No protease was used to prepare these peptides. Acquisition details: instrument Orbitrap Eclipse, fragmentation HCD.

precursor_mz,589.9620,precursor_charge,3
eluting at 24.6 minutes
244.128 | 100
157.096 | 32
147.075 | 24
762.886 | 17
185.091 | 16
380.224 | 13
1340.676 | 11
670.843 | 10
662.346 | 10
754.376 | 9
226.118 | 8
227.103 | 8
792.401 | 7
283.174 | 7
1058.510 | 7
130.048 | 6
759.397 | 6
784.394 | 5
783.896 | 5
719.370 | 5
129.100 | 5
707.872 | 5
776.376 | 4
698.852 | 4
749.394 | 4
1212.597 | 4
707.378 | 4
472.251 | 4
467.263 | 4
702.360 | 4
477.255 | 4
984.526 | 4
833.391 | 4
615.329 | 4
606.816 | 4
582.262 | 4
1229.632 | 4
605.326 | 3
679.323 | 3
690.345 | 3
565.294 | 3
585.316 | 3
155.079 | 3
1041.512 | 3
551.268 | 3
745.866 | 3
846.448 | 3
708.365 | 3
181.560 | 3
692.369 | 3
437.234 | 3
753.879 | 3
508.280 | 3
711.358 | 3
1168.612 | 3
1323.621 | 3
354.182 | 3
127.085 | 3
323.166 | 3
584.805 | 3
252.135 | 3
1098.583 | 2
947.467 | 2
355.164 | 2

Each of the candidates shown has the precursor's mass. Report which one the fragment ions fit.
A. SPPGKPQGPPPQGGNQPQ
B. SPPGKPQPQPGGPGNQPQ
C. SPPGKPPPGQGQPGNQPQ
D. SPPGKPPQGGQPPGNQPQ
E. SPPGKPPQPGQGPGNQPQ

A: SPPGKPQGPPPQGGNQPQ. b and y ions with a match: 13 for A, 8 for B, 8 for C, 8 for D and 8 for E.

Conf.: 0.99
Marked peaks: 147.075 (y(1)), 244.128 (y(2)), 792.401 (y(16)^2), 185.091 (b(2)), 467.263 (b(5)), 692.369 (b(7)), 749.394 (b(8)), 846.448 (b(9)), 472.251 (b(10)^2), 1168.612 (b(12)), 584.805 (b(12)^2), 698.852 (b(15)^2), 762.886 (b(16)^2), 130.048 (y(1)-17), 226.118 (y(2)-18), 227.103 (y(2)-17), 355.164 (y(3)-17), 783.896 (y(16)-17^2), 690.345 (b(15)-17^2), 753.879 (b(16)-18^2), 754.376 (b(16)-17^2), 157.096 (a(2)), 252.135 (internal PPG), 283.174 (internal PGK), 582.262 (internal PQGGNQ), 784.394 (y(16)-17^2 13C)